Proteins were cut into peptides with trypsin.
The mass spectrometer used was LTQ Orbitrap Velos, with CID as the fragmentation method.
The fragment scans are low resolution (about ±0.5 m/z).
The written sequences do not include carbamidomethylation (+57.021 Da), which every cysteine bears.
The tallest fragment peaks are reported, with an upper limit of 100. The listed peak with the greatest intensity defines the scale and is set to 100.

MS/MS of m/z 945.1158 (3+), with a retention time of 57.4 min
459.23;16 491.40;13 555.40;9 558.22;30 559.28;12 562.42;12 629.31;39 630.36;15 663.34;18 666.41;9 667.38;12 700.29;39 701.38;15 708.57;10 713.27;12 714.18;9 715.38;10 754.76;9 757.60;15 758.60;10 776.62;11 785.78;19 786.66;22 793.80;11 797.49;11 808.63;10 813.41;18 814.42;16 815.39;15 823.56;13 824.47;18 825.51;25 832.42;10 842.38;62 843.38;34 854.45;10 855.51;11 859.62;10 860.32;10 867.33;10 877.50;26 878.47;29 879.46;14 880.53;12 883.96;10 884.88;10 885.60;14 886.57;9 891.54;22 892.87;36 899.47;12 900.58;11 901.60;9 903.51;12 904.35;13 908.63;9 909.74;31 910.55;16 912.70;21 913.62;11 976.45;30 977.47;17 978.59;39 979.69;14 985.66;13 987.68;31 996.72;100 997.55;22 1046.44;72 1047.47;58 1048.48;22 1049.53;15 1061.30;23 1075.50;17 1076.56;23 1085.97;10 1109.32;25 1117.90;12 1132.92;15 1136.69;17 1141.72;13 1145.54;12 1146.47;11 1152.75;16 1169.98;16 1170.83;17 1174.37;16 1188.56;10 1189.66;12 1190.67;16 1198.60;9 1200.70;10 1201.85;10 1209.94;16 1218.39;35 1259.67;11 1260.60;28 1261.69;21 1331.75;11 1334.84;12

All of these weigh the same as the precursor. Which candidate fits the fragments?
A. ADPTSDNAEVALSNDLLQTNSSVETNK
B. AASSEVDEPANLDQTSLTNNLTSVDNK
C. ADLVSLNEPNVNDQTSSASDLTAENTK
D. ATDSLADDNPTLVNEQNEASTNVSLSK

ADLVSLNEPNVNDQTSSASDLTAENTK, listed as C. Matched fragment ions of the b and y series: 7 for A, 7 for B, 16 for C and 3 for D.

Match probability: 99%
Interpreted peaks: y19++ 996.72, b8 842.38, y9 978.59, b17++ 892.87, y23++ 1218.39, b8 M+1 843.38, y20++ 1061.30, y8 891.54, b8-H2O 824.47, y6 663.34, y11 or b22++ 1136.69, b11 1152.75, y9 M+1 979.69, y4 491.40, y5 562.42, y7 776.62